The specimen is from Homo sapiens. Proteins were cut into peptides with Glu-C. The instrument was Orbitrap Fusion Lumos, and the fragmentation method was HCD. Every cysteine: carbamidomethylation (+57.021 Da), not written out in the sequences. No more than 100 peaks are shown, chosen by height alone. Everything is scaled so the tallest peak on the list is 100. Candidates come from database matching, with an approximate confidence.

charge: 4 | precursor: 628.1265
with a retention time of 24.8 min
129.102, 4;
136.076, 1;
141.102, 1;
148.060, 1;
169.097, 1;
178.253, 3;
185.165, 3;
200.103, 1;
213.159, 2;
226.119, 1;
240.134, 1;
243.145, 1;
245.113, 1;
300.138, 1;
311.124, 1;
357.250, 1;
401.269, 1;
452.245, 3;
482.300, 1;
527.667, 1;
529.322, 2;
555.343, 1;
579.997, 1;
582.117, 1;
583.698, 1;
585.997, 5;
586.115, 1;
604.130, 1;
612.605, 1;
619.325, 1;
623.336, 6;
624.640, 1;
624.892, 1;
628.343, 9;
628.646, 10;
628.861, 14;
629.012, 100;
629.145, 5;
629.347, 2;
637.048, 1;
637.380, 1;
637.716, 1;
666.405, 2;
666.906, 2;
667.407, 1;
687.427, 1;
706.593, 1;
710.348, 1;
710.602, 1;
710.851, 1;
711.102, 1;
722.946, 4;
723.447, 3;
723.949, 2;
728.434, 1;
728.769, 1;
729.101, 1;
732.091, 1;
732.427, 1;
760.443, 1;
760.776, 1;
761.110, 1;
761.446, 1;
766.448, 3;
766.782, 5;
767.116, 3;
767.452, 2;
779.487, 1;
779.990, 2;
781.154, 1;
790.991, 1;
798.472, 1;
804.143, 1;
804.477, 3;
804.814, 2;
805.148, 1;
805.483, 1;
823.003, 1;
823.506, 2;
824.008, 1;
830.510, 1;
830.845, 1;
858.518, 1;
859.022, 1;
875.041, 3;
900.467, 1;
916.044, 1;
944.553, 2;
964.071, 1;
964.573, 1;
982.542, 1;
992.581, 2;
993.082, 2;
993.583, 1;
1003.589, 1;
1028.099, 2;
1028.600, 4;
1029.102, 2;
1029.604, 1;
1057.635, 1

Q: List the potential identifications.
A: VLNKAGPNASIISLKSDKKRKLE (0.99)

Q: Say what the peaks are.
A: [(148.060, "y1"), (401.269, "y6(2+)"), (1003.589, "y8"), (666.405, "y11(2+)"), (722.946, "y12(2+)"), (482.300, "y12(3+)"), (779.487, "y13(2+)"), (823.003, "y14(2+)"), (858.518, "y15(2+)"), (964.071, "y17(2+)"), (992.581, "y18(2+)"), (1028.099, "y19(2+)"), (728.434, "y20(3+)"), (766.448, "y21(3+)"), (804.143, "y22(3+)"), (213.159, "b2"), (185.165, "a2"), (226.119, "AGP internal"), (666.906, "y11(2+)+i"), (667.407, "y11(2+)+2i"), (723.447, "y12(2+)+i"), (723.949, "y12(2+)+2i"), (728.769, "y20(3+)+i"), (729.101, "y20(3+)+2i"), (766.782, "y21(3+)+i"), (767.116, "y21(3+)+2i"), (767.452, "y21(3+)+3i"), (779.990, "y13(2+)+i"), (804.477, "y22(3+)+i"), (804.814, "y22(3+)+2i"), (805.148, "y22(3+)+3i"), (823.506, "y14(2+)+i"), (824.008, "y14(2+)+2i"), (859.022, "y15(2+)+i"), (964.573, "y17(2+)+i"), (993.082, "y18(2+)+i"), (993.583, "y18(2+)+2i"), (1028.600, "y19(2+)+i"), (1029.102, "y19(2+)+2i"), (1029.604, "y19(2+)+3i")]